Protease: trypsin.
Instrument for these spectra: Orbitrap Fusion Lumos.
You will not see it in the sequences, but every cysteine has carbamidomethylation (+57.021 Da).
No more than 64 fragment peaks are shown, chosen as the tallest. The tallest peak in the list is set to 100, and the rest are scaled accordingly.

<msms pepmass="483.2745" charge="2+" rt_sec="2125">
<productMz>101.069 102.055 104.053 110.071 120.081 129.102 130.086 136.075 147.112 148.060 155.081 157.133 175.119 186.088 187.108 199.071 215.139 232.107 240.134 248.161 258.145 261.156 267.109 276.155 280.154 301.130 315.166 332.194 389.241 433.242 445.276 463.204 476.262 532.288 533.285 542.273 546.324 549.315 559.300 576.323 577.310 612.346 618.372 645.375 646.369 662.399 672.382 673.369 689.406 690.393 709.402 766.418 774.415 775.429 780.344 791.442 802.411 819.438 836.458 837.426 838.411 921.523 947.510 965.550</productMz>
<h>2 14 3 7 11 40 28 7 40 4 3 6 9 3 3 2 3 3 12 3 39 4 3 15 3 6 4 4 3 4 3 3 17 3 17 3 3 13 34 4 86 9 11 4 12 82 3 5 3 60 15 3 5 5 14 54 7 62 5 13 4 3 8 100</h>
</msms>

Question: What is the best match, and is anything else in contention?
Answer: RFTATIEK [99%]

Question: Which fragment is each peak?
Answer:
577.310,b5
662.399,a6
819.438,b7
690.393,b6
791.442,a7
147.112,y1
129.102,y1-H2O
258.145,y2-H2O
559.300,b5-H2O
130.086,y1-NH3
476.262,b4
276.155,y2
102.055,imm. E
549.315,a5
120.081,imm. F
802.411,b7-NH3
673.369,b6-NH3
389.241,y3
672.382,b6-H2O
215.139,int(TI)
280.154,b5-H2O²⁺

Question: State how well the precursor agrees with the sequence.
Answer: Theoretical m/z = 483.2744, thus error = +0.3 ppm.